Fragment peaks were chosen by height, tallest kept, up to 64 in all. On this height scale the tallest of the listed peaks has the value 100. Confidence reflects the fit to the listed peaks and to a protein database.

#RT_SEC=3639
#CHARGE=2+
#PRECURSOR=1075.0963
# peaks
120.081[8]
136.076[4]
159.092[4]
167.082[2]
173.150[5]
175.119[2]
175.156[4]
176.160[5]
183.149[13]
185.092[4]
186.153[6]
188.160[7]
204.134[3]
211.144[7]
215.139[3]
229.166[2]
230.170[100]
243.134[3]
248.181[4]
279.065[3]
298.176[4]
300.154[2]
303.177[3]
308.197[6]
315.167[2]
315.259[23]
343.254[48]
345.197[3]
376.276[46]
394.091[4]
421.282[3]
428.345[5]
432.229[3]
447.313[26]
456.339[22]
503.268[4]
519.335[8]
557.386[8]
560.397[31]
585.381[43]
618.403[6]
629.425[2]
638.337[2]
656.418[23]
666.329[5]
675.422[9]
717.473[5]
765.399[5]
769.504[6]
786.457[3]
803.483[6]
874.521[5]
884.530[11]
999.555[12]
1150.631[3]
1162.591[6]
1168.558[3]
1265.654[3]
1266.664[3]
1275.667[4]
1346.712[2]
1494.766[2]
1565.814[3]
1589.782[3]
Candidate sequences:
1) (+229.16)-LLEALDDM(+31.99)LAQDIAK(+229.16)	90%
Modified residues: a TMT 6/10/11-plex tag on the N-terminus, dioxidation on M8 and a TMT 6/10/11-plex tag on K15
Elemental formula: C88[13C]8H163N19[15N]2O31S
Mass error: +1.2 ppm
Explained intensity: 76%
Bonds covered: 14 of 14
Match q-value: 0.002
Taxon: Mus musculus
Precursor neutral mass: 2148.178 Da
Stretches of unproven order: none
Peak assignments: 215.139 [int LE-CO]; 230.170 [tag ion]; 243.134 [int LE]; 279.065 [int DM(+31.99)]; 300.154 [int ALD]; 315.259 [a1]; 343.254 [b1]; 376.276 [y1]; 394.091 [int DDM(+31.99)]; 428.345 [a2]; 447.313 [y2]; 456.339 [b2]; 557.386 [a3]; 560.397 [y3]; 585.381 [b3]; 656.418 [b4]; 675.422 [y4]; 769.504 [b5]; 786.457 [y5-NH3]; 803.483 [y5]; 874.521 [y6]; 884.530 [b6]; 999.555 [b7]; 1150.631 [y8]; 1162.591 [b8]; 1265.654 [y9]; 1266.664 [y9 isotope]; 1275.667 [b9]; 1346.712 [b10]; 1589.782 [b12]

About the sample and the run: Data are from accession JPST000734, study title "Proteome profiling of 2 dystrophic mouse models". The sample derives from Mus musculus. Sample details: strain: C57BL/6 background; material: tibialis anterior muscle; health: mixed: healthy and Duchenne muscular dystrophy models; multiplexed genotypes: wild type, mdx, mdx52 (3 mice each); fraction: IEF fraction 08. Protein cleavage by trypsin. The mass spectrometer used was Q Exactive, with HCD as the fragmentation method.